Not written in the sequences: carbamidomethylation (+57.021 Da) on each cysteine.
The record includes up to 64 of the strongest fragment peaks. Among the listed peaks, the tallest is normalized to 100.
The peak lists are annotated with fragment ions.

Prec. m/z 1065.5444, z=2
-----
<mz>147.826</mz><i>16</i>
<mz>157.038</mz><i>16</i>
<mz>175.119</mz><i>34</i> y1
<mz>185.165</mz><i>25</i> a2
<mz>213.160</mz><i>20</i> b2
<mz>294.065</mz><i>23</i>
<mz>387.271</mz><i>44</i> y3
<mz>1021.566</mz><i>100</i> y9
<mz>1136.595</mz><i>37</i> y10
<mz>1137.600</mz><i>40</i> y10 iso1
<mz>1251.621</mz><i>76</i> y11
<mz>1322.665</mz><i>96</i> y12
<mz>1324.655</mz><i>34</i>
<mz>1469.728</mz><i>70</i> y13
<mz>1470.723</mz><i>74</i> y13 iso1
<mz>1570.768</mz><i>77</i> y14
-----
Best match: LVISM(+15.99)TFADDAGEYTIVIR [0.99]
PTMs: oxidation on M5; Chemical formula: C95H152N22O31S; Theoretical neutral mass: 2129.0715 Da; Precursor mass error: +1.3 ppm; Cleavages seen: 9 of 18; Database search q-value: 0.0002; Protein's organism: Mus musculus; Order not fixed by the main ion series: L1-V2, I3-M5, A11-I16, V17-I18

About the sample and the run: Sample species: Mus musculus. The digest was prepared with trypsin. Spectra were acquired on Q Exactive.